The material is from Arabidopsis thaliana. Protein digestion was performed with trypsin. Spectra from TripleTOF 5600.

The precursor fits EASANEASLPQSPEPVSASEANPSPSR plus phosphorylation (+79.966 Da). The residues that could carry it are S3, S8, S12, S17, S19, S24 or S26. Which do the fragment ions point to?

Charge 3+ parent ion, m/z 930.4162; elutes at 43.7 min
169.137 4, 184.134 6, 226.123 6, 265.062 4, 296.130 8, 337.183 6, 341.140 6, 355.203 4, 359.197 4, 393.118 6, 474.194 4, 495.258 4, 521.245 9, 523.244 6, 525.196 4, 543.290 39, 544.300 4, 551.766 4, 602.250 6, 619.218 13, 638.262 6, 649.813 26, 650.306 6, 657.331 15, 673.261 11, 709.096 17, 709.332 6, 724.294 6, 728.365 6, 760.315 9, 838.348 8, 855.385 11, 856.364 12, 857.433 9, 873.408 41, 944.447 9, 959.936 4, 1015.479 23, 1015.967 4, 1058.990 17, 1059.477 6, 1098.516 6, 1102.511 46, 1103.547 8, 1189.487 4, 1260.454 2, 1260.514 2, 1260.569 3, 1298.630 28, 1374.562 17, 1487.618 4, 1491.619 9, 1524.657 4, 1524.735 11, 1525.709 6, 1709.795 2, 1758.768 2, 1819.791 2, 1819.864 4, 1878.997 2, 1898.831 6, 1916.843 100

The site turns out to be S12: EASANEASLPQS[Phospho]PEPVSASEANPSPSR. b8 at 760.315, b9 at 873.408 and y18 at 1916.843 can be explained by S12 but not by S8. Judged by y13^2 at 649.813, y11 at 1102.511 and y13 at 1298.630, the fit is to S12 and not to S17. y13^2 at 649.813, y11 at 1102.511 and y13 at 1298.630 can be explained by S12 but not by S19.

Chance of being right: 0.99
Ion assignments:
| m/z | ion |
|---|---|
| 1916.843 | y18 |
| 1102.511 | y11 |
| 873.408 | b9 |
| 543.290 | y5 |
| 1298.630 | y13 |
| 649.813 | y13^2 |
| 1015.479 | y10 |
| 1058.990 | y20^2 |
| 657.331 | y6 |
| 619.218 | internal PQS[Phospho]PE |
| 856.364 | b9-NH3 |
| 855.385 | b9-H2O |
| 1524.735 | y15 |
| 760.315 | b8 |
| 944.447 | y9 |
| 1491.619 | b14 |
| 728.365 | y7 |
| 341.140 | b4-H2O |
| 393.118 | internal PQS[Phospho] |
| 602.250 | b6 |
| 1098.516 | b11 |
| 1898.831 | y18-H2O |
| 359.197 | y3 |
| 551.766 | y11^2 |
| 1819.791 | y17 |